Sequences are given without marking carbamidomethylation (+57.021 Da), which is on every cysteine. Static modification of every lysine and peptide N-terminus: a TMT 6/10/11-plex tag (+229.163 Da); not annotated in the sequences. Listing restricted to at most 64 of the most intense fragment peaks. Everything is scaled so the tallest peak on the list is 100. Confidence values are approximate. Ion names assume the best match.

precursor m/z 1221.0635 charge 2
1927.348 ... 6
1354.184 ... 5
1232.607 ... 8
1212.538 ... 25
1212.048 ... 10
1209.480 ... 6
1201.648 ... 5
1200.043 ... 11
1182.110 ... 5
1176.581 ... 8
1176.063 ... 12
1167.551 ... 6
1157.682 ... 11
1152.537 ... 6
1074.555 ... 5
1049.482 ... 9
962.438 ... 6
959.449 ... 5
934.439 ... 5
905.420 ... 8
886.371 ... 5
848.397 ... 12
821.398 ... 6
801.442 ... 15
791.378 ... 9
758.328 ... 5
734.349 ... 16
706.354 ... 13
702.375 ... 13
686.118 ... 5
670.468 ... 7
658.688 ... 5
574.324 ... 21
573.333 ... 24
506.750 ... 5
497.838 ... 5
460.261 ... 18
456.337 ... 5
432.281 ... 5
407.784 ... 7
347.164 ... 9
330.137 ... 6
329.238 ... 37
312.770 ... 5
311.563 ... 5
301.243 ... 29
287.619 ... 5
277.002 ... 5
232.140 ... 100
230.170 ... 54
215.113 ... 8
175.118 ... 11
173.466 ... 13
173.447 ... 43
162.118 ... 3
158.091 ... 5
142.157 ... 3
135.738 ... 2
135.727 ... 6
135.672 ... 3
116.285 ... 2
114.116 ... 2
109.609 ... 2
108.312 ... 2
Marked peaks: 175.118 (y1 +R), 232.140 (y2 +G), 347.164 (y3 +D), 573.333 (y5 +IL), 702.375 (y6 +E), 801.442 (y7 +V), 1074.555 (y9 +CI), 1232.607 (y11 +GT), 329.238 (b1 +V), 574.324 (b3 +MN), 734.349 (b4 +C), 791.378 (b5 +G), 848.397 (b6 +G), 905.420 (b7 +G), 962.438 (b8 +G), 1049.482 (b9 +S), 1209.480 (b10 +C), 158.091 (y1-NH3), 215.113 (y2-NH3), 330.137 (y3-NH3), 301.243 (a1), 432.281 (a2), 706.354 (a4), 934.439 (a8), 1212.048 (p-H2O 2+), 1212.538 (p-NH3 2+), 230.170 (whole tag)
Proposed peptide: VMNCGGGGSCGTCIVEILDGR (99%)
Error: -1.9 ppm

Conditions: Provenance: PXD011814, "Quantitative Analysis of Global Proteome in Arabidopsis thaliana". In terms of species, the sample is from Arabidopsis thaliana. Sample conditions: material: seedling. Proteins were cut into peptides with trypsin. Precursors were fragmented using HCD; instrument: Q Exactive.